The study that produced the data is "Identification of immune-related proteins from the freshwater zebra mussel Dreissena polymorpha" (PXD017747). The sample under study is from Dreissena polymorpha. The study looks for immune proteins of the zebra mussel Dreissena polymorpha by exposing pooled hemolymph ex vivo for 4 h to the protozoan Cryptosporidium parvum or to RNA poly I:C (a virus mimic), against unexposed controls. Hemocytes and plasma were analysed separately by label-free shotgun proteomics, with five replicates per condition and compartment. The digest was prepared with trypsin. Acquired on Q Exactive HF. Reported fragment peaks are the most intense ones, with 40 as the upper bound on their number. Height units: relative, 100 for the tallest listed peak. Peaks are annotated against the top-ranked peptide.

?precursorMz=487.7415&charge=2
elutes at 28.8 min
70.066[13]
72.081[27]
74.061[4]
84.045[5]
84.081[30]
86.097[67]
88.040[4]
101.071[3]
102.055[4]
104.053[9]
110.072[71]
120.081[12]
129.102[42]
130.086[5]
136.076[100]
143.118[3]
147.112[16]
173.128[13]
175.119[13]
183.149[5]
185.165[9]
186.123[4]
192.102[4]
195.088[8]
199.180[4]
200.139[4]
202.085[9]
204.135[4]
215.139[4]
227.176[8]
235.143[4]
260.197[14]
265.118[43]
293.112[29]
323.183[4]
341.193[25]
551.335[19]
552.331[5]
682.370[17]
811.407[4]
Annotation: 147.112 = y1 | 204.135 = y2 | 341.193 = y3 | 551.335 = y5 | 682.370 = y6 | 811.407 = y7 | 293.112 = b2 | 129.102 = y1-18 | 130.086 = y1-17 | 186.123 = y2-18 | 323.183 = y3-18 | 265.118 = a2 | 195.088 = int HG | 70.066 = Imm-P | 84.045 = Imm-E-18 | 84.081 = Imm-K-17 | 86.097 = Imm-L/I | 102.055 = Imm-E | 104.053 = Imm-M | 110.072 = Imm-H | 136.076 = Imm-Y
Best match: YEMPIHGK
Reliability: 99%
Alternatives: none
PTMs: none; Chemical formula: C44H67N11O12S; From protein: NTR domain-containing protein (DPMN_128611, A0A9D4JWL6); Protein's organism: Dreissena polymorpha; Precursor neutral mass: 973.468 Da; Residues the ladder does not order: P4-I5